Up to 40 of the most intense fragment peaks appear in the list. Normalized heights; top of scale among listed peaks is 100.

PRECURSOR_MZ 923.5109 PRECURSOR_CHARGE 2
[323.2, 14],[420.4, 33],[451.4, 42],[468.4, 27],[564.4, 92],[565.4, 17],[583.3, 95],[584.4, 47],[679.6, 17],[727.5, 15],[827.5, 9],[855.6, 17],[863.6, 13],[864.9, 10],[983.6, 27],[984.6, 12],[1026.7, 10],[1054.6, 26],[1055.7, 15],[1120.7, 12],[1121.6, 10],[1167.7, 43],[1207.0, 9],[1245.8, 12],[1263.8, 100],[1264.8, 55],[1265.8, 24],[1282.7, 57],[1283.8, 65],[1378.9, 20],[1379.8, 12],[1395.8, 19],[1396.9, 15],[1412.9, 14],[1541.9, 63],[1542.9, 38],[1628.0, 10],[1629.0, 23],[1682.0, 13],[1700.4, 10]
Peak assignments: y1+ = 451.4, y2+ = 564.4, y3+ = 679.6, y5+ = 863.6, y8+ = 1207.0, y9+ = 1263.8, y10+ = 1378.9, b1+ = 468.4, b2+ = 583.3, b4+ = 727.5, b5+ = 855.6, b6+ = 983.6, b7+ = 1054.6, b8+ = 1167.7, b9+ = 1282.7, b10+ = 1395.8, y9-H2O+ = 1245.8, a5+ = 827.5, a7+ = 1026.7, b2+ isotope = 584.4, b6+ isotope = 984.6, b7+ isotope = 1055.7, y9+ isotope = 1264.8, y10+ isotope = 1379.8, b10+ isotope = 1396.9
Interpretation: [+304.2054]-YDGSQQALDLK[+304.2054]
Reliability: firm, 99%
Runners-up: n/a
Mods: an iTRAQ 8-plex tag on the N-terminus and an iTRAQ 8-plex tag on K11; Elemental formula: C67[13C]14H132N20[15N]2O26; Matched intensity: 69%; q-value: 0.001; Precursor neutral mass: 1845.007 Da; Order taken from the database: none

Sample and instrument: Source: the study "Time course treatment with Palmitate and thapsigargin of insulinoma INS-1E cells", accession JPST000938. Source organism: Rattus rattus. Experimental condition: material: INS-1E insulinoma cells; strain: INS-1E. Protein digestion was performed with trypsin. Recorded with CID fragmentation (instrument: LTQ Orbitrap Velos). Fragments were measured at unit resolution, so match them within 0.5 m/z.